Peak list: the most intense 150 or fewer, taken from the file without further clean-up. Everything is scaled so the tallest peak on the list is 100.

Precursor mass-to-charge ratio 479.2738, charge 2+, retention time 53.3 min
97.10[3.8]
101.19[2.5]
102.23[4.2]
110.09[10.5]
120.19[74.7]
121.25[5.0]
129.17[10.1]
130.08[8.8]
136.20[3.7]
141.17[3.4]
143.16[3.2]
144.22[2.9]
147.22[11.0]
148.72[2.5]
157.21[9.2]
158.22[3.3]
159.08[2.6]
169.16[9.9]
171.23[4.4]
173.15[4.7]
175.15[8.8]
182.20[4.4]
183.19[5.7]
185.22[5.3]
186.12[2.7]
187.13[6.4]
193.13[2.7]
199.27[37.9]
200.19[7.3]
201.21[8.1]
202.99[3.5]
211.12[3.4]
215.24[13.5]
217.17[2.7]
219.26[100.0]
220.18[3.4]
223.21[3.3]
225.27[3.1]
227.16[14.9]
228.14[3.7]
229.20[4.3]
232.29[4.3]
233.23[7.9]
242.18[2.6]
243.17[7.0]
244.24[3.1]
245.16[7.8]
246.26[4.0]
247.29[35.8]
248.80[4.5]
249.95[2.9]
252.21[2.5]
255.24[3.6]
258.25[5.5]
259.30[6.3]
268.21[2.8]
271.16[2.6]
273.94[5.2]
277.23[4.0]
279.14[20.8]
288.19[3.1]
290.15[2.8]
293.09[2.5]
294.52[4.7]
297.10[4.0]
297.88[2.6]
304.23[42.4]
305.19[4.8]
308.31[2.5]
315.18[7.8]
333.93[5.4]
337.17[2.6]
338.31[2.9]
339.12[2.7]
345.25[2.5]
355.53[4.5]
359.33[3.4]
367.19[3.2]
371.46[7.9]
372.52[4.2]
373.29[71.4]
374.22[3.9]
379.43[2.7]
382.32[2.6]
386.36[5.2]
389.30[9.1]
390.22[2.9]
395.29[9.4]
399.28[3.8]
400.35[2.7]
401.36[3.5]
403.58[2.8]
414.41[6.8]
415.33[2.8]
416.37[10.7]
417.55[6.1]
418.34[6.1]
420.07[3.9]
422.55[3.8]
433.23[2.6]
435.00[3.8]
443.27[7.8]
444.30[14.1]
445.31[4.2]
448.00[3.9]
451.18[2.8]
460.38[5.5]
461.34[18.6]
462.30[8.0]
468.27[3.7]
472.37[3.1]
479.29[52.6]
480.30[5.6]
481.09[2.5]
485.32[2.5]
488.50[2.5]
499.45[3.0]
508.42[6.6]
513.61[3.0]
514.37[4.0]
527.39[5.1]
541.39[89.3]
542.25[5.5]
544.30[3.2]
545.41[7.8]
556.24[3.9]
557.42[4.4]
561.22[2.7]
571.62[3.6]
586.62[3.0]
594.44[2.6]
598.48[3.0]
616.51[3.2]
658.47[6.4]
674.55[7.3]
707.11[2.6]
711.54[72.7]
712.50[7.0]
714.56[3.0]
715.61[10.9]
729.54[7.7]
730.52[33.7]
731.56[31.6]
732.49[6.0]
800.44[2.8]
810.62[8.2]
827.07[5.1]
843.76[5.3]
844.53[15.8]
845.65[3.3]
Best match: FVGIPAPEK
Reliability: 0.99
PTMs: none
Calculated monoisotopic mass: 956.5331 Da
Bond coverage: 7 of 8
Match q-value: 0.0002
Protein match: Peptide ABC transporter, ATP-binding protein (DR_1568, Q9RU27)
Residues the ladder does not order: P7-E8
Matched peaks: 129.17 [y_1-H2O] | 147.22 [y_1] | 219.26 [a_2] | 229.20 [b_2-H2O] | 247.29 [b_2] | 304.23 [b_3] | 373.29 [y_3] | 374.22 [y_3 iso1] | 389.30 [a_4] | 399.28 [b_4-H2O] | 444.30 [y_4] | 445.31 [y_4 iso1] | 514.37 [b_5] | 541.39 [y_5] | 542.25 [y_5 iso1] | 711.54 [y_7] | 712.50 [y_7 iso1] | 810.62 [y_8]

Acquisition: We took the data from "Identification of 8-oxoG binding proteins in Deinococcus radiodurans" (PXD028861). In terms of species, the sample is from Deinococcus radiodurans R1 = ATCC 13939 = DSM 20539. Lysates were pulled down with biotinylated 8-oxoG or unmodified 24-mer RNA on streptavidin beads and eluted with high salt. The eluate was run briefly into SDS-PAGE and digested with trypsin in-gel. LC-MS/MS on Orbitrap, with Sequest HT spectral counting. Sample conditions: strain: R1 (ATCC 13939); material: whole-cell lysate; genotype: wild type; treatment: 8-oxoG-modified RNA bait; medium: TGY; time: harvested at OD600 0.8; extract: RNA affinity pull-down eluate. Cleaved with trypsin. Acquired with HCD fragmentation. Expect fragment mass errors of up to 0.5 m/z.